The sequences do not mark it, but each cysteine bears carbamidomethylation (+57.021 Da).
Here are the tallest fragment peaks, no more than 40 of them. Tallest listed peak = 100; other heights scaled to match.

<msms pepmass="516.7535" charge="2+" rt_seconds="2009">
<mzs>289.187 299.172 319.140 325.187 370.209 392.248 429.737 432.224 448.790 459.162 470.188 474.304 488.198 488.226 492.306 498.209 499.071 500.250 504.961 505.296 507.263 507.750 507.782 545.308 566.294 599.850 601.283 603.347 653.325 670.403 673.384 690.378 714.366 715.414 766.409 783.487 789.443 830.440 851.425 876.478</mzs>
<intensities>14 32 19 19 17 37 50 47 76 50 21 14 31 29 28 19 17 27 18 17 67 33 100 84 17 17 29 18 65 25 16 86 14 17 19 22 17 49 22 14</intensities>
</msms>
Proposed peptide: SDDGLILHY
Reliability: 99%
Precursor mass error: +0.1 ppm
Share of listed intensity explained: 28%
Precursor neutral mass: 1031.492 Da
Termini: one end was not made by the enzyme
Residues the ladder does not order: S1-D2, G4-L5
Assigned peaks: 319.140 -> y2 | 432.224 -> y3 | 470.188 -> b5-H2O | 488.198 -> b5 | 507.750 -> p-H2O^2 | 545.308 -> y4 | 601.283 -> b6 | 714.366 -> b7 | 715.414 -> y6 | 830.440 -> y7 | 851.425 -> b8

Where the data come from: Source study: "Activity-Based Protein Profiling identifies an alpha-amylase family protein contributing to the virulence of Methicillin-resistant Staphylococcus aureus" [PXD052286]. The material is from Staphylococcus aureus. Experimental condition: strain: USA300 JE2; material: cells; medium: tryptic soy agar with 100 mM MgCl2; time: 24 h growth; extract: streptavidin enrichment of probe-labelled proteins. Enzyme used for proteolysis: trypsin. Instrument and fragmentation method: LTQ Orbitrap, CID.